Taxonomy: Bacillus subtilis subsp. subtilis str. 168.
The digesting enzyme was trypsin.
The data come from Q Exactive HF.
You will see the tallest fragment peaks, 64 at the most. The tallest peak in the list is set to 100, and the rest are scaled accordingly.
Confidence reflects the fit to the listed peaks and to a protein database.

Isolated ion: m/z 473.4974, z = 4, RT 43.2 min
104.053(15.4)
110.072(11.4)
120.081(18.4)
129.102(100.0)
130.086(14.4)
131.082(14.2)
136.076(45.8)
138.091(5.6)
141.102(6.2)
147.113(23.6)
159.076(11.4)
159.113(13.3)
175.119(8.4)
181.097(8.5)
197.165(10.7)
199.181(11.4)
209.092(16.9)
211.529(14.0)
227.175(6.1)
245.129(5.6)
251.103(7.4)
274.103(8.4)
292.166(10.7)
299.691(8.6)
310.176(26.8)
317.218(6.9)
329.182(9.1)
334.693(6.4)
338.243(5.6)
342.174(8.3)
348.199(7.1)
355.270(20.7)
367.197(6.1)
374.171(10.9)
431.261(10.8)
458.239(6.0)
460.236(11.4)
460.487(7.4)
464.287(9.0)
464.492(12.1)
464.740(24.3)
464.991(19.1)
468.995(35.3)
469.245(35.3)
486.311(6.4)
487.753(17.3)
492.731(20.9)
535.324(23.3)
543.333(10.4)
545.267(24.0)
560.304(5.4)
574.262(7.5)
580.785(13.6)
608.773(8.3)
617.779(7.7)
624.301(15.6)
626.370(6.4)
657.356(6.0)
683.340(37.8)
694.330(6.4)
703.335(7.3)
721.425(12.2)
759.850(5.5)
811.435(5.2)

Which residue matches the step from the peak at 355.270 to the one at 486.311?
Delta = 131.041; match: methionine (M) (residue mass 131.040).

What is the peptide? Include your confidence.
KLIMGTSADYKPFEYK (prob. 99%)

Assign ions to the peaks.
- 104.053: imm. M
- 120.081: imm. F
- 129.102: y1-H2O
- 130.086: y1-NH3
- 131.082: int. GT-CO
- 136.076: imm. Y
- 147.113: y1
- 159.076: int. GT
- 199.181: int. LI-CO
- 227.175: int. LI
- 245.129: int. PF
- 274.103: int. SAD
- 292.166: y2-H2O
- 310.176: y2
- 338.243: b3-NH3
- 342.174: y5 2+
- 355.270: b3
- 374.171: int. PFE
- 468.995: p-H2O 4+
- 469.245: p-NH3 4+
- 486.311: b4
- 487.753: y7 2+
- 543.333: b5
- 545.267: y8 2+
- 580.785: y9 2+
- 624.301: y10 2+
- 626.370: b6-H2O
- 683.340: y5
- 694.330: y12-H2O 2+
- 703.335: y12 2+
- 759.850: y13-H2O 2+
- 811.435: y6